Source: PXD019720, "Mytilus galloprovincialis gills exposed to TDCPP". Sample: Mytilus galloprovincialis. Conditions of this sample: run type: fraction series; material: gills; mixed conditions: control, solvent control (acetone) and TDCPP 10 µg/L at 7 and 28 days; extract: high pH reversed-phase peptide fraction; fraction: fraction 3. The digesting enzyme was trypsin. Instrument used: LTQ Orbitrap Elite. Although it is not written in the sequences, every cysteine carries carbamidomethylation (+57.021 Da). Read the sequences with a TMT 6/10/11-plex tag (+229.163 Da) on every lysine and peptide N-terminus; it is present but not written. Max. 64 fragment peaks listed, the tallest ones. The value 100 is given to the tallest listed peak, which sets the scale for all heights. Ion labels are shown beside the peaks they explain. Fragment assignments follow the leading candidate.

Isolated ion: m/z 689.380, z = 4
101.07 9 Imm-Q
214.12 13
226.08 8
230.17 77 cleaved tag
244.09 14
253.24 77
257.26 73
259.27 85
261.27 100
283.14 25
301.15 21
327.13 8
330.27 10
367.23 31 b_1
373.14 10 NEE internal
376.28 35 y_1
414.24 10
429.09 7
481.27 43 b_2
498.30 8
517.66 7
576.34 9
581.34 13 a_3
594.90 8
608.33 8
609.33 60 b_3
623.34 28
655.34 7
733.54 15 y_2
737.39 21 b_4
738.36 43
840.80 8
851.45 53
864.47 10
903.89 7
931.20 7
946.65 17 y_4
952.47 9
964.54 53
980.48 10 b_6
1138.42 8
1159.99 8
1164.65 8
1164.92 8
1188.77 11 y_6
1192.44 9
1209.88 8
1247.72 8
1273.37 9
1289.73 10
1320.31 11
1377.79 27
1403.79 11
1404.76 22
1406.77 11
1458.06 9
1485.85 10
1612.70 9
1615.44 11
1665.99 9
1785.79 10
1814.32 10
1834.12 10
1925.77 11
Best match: HNQQNETLNEELENVKK
Certainty: 99%
Chemical formula: C109[13C]12H199N30[15N]3O39 | Intensity explained: 27% | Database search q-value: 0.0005 | Organism: Mytilus galloprovincialis | Measured neutral mass: 2753.491 Da | Order not shown by the fragments: N5-E6, T7-E11, L12-E13, N14-V15